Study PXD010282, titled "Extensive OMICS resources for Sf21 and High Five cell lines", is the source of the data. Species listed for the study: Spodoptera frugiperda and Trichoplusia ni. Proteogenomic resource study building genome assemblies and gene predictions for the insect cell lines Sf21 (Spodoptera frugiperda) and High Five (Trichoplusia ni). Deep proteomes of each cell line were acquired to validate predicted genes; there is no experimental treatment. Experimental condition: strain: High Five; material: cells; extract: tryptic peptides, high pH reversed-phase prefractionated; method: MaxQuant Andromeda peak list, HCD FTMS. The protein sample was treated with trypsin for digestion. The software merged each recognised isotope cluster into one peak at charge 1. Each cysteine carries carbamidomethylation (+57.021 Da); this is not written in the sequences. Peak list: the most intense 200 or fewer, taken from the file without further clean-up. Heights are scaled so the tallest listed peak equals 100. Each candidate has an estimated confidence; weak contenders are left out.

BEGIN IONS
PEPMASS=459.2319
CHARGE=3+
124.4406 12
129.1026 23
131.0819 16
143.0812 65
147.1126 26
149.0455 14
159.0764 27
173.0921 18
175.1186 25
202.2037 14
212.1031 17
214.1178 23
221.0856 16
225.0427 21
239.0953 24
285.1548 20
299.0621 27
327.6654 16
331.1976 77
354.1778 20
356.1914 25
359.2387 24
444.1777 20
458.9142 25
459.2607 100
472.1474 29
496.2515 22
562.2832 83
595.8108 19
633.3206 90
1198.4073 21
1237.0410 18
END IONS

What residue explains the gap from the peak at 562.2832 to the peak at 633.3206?
A residue mass of 71.0371, that of alanine (A), matches the observed gap of 71.0374.

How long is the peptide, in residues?
It contains 17 residues.

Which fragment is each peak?
- 147.1126: y1 +K
- 331.1976: y3 +PS
- 562.2832: y6 +SGS
- 633.3206: y7 +A
- 143.0812: b2 +AA
- 214.1178: b3 +A
- 285.1548: b4 +A
- 356.1914: b5 +A
- 129.1026: y1-H2O
- 496.2515: b7-H2O
- 131.0819: int(AS-CO)
- 159.0764: int(AS)

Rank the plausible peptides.
AAAAAASASAASGSPSK
Estimated confidence: secure

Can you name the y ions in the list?
y1, y3, y6 and y7.

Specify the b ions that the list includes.
b2, b3, b4 and b5.

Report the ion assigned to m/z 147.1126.
The peak at m/z 147.1126 is the ion y1, which here means the last residue (K), charge 1+.